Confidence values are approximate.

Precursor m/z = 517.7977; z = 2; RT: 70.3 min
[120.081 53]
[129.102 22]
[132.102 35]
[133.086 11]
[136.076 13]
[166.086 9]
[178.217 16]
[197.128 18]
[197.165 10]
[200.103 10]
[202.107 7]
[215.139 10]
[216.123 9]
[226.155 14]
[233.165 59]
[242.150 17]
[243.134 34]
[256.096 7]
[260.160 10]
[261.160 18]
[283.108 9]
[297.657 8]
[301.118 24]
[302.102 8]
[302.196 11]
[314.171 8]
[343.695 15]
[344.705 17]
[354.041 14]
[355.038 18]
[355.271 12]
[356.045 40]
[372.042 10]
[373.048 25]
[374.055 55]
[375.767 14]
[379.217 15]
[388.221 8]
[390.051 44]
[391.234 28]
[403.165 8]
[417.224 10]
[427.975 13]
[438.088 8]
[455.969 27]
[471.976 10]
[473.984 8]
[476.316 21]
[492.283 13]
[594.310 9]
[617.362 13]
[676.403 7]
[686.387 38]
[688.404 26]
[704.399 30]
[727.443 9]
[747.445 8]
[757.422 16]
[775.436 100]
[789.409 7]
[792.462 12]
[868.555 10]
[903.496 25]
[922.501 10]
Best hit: KLIDFSAQI
Assignment confidence: near certain
Modifications: none | Neutral mass: 1033.581 Da
Assigned peaks:
120.081,immonium F
132.102,y1
242.150,y2-H2O
243.134,y2-NH3
260.160,y2
314.171,y3-NH3
343.695,b6-H2O++
355.271,b3
379.217,b7-H2O++
388.221,b7++
617.362,b5
676.403,a6
686.387,b6-H2O
704.399,b6
747.445,a7
757.422,b7-H2O
775.436,b7
903.496,b8

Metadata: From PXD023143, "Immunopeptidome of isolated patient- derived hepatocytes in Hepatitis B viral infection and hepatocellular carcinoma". The sample analysed here came from Homo sapiens. Sample conditions: extract: HLA-I bound peptides (immunoprecipitation). No protease was used to prepare these peptides. Spectra were recorded on Orbitrap Fusion Lumos using HCD fragmentation.